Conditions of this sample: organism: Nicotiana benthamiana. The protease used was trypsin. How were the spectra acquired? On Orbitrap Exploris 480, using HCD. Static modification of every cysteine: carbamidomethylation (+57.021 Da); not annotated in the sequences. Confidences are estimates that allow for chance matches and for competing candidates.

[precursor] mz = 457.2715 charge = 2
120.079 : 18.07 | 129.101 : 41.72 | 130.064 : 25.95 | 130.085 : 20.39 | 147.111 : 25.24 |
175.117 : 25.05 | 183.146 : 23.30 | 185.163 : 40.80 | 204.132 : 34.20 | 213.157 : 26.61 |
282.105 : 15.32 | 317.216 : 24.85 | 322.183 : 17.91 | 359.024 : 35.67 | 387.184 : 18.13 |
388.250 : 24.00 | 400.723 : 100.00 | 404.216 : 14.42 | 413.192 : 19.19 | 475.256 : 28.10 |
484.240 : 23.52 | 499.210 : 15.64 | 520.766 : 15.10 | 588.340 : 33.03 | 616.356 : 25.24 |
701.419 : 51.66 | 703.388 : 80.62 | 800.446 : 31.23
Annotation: 147.111 is y1+ | 204.132 is y2+ | 317.216 is y3+ | 388.250 is y4+ | 616.356 is y6+ | 703.388 is y7+ | 800.446 is y8+ | 400.723 is y8++ | 413.192 is b4+ | 129.101 is y1-H2O+ | 130.085 is y1-NH3+ | 183.146 is a2+ | 387.184 is internal SDLA
Plausible peptides:
- LPSDLALGK | very high
PTMs: none; Chemical formula: C41H72N10O13; Explained intensity: 55%; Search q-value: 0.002; Observed mass: 912.528 Da; Order not fixed by the main ion series: none